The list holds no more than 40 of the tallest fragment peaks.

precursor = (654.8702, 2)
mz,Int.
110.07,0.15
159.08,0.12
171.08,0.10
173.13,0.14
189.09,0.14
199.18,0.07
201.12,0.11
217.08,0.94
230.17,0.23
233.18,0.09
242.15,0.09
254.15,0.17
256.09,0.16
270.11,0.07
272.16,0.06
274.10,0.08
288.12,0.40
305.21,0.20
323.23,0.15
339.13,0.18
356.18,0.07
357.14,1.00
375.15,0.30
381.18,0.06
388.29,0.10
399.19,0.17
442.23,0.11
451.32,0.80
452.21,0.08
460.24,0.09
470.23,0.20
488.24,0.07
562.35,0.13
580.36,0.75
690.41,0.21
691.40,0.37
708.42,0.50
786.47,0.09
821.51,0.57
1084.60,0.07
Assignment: TDASILQEK[+304.2071]
Probability correct: 0.99
PTMs: a TMTpro tag on K9; Theoretical neutral mass: 1307.7257 Da; Precursor mass error: +0.1 ppm; Explained intensity: 82%; Bonds covered: 7 of 8; From protein: Dystrophin (DMD, P11532); Location: 2176-2184; Neutral mass: 1307.726 Da; Order not fixed by the main ion series: T1-D2
Assignments:
  159.08 internal AS
  173.13 internal SI-CO
  189.09 a2
  201.12 internal SI
  217.08 b2
  242.15 internal LQ
  254.15 internal ASI-H2O
  256.09 internal DAS-H2O
  270.11 b3-H2O
  272.16 internal ASI
  274.10 internal DAS
  288.12 b3
  305.21 whole tag
  357.14 b4-H2O
  375.15 b4
  451.32 y1
  460.24 a5
  470.23 b5-H2O
  488.24 b5
  562.35 y2-H2O
  580.36 y2
  690.41 y3-H2O
  691.40 y3-NH3
  708.42 y3
  821.51 y4

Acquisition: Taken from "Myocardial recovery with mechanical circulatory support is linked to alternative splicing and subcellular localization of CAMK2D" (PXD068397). The biological source of the sample is Homo sapiens. Enzyme used for proteolysis: trypsin. MS/MS acquired on Q Exactive HF-X. Where isotope peaks gave a fragment's charge, it was converted to its singly charged m/z.